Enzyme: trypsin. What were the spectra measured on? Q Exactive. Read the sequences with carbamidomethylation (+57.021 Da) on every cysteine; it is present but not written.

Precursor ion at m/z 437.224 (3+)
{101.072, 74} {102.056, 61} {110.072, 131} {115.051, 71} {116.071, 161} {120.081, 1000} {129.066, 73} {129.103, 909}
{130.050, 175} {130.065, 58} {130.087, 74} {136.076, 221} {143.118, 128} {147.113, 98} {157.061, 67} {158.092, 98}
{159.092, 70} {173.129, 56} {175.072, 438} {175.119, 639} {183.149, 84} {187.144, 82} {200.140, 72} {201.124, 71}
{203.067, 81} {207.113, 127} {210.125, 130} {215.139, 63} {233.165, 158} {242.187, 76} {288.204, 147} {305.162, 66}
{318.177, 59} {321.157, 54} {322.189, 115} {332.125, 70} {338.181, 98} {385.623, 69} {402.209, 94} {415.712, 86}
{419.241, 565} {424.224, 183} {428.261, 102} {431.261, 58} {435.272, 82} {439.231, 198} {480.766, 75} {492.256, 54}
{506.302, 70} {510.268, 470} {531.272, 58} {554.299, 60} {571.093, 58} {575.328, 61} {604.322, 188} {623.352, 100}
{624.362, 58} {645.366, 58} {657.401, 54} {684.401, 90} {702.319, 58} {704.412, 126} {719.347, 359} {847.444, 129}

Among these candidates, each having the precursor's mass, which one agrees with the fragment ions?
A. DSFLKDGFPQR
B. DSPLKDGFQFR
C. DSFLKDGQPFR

C

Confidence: firm
Fragment ions: 101.072: imm Q, 120.081: imm F, 158.092: y1-NH3, 175.072: a2, 175.119: y1, 203.067: b2, 210.125: y3 2+, 242.187: int. LK, 305.162: y2-NH3, 322.189: y2, 332.125: b3-H2O, 402.209: y3-NH3, 415.712: y7-NH3 2+, 419.241: y3, 424.224: y7 2+, 480.766: y8 2+, 554.299: y9 2+, 604.322: y5, 702.319: y6-NH3, 719.347: y6, 847.444: y7